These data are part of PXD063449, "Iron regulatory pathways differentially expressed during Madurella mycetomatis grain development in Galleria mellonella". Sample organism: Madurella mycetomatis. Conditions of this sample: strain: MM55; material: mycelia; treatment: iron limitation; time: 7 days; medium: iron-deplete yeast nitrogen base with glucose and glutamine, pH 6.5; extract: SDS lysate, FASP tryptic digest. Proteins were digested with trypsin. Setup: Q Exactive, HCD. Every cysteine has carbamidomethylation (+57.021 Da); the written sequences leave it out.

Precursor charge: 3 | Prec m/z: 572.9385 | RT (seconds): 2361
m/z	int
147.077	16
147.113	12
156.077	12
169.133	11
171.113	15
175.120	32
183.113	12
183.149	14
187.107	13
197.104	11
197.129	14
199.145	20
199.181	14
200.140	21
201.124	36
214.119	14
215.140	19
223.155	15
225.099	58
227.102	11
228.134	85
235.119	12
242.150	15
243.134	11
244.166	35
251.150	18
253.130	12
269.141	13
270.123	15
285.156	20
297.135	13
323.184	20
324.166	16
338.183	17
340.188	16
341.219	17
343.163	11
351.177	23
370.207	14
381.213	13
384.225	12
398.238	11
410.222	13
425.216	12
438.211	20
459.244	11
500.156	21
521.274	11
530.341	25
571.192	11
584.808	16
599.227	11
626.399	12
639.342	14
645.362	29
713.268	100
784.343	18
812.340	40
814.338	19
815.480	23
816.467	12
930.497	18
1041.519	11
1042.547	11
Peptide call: AAAHSCDVFTTVSHIT [0.80]
Peak assignments: y(3) at 370.21 | b(3) at 214.12 | b(4) at 351.18 | b(5) at 438.21 | b(7) at 713.27 | b(8) at 812.34 | y(2)-H2O at 215.14 | y(6)-H2O at 639.34 | a(4) at 323.18 | a(8) at 784.34